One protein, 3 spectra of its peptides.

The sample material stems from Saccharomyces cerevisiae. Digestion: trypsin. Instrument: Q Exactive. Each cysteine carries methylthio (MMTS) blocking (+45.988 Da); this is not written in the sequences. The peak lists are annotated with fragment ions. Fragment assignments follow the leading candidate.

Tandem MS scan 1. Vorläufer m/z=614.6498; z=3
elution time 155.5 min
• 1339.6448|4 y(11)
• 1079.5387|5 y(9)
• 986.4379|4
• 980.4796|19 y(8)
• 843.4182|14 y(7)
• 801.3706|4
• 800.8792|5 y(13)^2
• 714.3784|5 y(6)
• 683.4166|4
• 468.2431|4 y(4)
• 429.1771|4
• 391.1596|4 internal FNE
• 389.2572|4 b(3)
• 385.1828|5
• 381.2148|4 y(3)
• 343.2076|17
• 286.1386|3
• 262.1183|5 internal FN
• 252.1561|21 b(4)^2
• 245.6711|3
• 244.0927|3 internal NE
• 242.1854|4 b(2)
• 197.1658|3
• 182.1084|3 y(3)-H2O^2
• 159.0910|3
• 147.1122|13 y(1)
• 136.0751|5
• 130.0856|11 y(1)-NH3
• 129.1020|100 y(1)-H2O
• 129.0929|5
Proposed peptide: LKFNEMVHEVFSSFK, probability 0.90

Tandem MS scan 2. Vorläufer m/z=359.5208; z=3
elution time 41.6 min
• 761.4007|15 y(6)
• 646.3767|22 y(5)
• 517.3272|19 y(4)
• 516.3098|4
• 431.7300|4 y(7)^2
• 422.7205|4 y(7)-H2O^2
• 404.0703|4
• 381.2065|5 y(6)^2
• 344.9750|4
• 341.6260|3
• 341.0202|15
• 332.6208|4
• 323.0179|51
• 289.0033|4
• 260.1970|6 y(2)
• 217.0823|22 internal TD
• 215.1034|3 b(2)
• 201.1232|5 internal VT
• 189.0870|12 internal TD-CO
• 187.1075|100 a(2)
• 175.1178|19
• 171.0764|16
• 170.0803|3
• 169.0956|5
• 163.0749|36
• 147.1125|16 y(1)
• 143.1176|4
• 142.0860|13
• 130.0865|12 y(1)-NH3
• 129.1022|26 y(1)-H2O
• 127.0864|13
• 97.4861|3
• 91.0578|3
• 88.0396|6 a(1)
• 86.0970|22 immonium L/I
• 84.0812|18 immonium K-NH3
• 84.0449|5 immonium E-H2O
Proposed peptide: DVTDEEKLK, probability 0.99

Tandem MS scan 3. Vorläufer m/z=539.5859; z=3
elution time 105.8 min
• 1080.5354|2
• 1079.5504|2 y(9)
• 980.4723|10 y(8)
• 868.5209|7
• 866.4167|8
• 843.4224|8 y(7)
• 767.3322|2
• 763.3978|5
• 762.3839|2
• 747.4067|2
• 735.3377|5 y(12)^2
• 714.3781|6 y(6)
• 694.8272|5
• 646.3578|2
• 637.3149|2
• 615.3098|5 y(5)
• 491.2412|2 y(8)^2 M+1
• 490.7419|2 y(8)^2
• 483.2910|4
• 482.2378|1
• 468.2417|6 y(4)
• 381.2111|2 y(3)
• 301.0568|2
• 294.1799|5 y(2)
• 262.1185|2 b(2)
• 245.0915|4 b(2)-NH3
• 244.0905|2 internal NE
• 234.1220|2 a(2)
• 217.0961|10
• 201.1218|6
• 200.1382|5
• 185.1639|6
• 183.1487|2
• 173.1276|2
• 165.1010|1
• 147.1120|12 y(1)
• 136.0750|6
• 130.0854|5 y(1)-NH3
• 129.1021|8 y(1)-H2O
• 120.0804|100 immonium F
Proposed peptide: FNEM[Oxidation]VHEVFSSFK, probability 0.99

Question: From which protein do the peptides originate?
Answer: Clustered mitochondria protein 1 (CLU1, Q03690).

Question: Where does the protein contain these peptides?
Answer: DVTDEEKLK (177-185), LKFNEMVHEVFSSFK (184-198), FNEMVHEVFSSFK (186-198).

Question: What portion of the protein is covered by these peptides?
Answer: covered=22; length=1277 residues; coverage=2%